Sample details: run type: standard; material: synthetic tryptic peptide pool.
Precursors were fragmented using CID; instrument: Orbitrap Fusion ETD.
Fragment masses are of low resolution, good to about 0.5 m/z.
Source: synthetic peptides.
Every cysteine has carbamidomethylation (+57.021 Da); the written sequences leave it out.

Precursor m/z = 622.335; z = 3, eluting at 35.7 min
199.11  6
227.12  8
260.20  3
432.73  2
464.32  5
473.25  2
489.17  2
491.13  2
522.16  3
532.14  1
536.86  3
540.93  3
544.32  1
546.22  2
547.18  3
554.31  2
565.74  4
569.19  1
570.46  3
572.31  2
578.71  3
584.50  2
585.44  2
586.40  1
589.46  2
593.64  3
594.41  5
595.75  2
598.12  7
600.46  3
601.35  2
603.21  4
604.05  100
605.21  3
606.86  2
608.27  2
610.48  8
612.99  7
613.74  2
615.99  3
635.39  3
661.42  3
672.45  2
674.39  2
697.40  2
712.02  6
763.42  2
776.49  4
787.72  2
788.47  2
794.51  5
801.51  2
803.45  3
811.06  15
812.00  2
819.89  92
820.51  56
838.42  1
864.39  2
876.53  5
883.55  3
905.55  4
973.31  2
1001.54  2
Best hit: IISETSKIETQIM(ox)DIK
How sure: 99%
Elemental formula: C80H141N19O29S
Theoretical neutral mass: 1863.9863 Da
Matched intensity: 35%
Bonds covered: 9 of 15
Neutral mass: 1863.983 Da
Order not shown by the fragments: S6-E9, T10-Q11, M13-D14, I15-K16
Interpreted peaks:
199.11  6 <a(2)>
227.12  8 <b(2)>
260.20  3 <y(2)>
432.73  2 <unknown>
464.32  5 <unknown>
473.25  2 <unknown>
489.17  2 <unknown>
491.13  2 <unknown>
522.16  3 <y(4)>
532.14  1 <unknown>
536.86  3 <unknown>
540.93  3 <unknown>
544.32  1 <unknown>
546.22  2 <unknown>
547.18  3 <unknown>
554.31  2 <unknown>
565.74  4 <unknown>
569.19  1 <unknown>
570.46  3 <unknown>
572.31  2 <unknown>
578.71  3 <unknown>
584.50  2 <unknown>
585.44  2 <unknown>
586.40  1 <unknown>
589.46  2 <unknown>
593.64  3 <unknown>
594.41  5 <unknown>
595.75  2 <unknown>
598.12  7 <unknown>
600.46  3 <unknown>
601.35  2 <unknown>
603.21  4 <unknown>
604.05  100 <unknown>
605.21  3 <unknown>
606.86  2 <unknown>
608.27  2 <unknown>
610.48  8 <unknown>
612.99  7 <unknown>
613.74  2 <unknown>
615.99  3 <b(11)(2+)>
635.39  3 <y(5)>
661.42  3 <y(11)(2+)>
672.45  2 <unknown>
674.39  2 <unknown>
697.40  2 <unknown>
712.02  6 <y(12)(2+)>
763.42  2 <unknown>
776.49  4 <y(13)(2+)>
787.72  2 <unknown>
788.47  2 <unknown>
794.51  5 <unknown>
801.51  2 <unknown>
803.45  3 <b(14)(2+)>
811.06  15 <y(14)-H2O(2+)>
812.00  2 <unknown>
819.89  92 <y(14)(2+)>
820.51  56 <unknown>
838.42  1 <unknown>
864.39  2 <y(7)>
876.53  5 <y(15)(2+)>
883.55  3 <unknown>
905.55  4 <unknown>
973.31  2 <unknown>
1001.54  2 <unknown>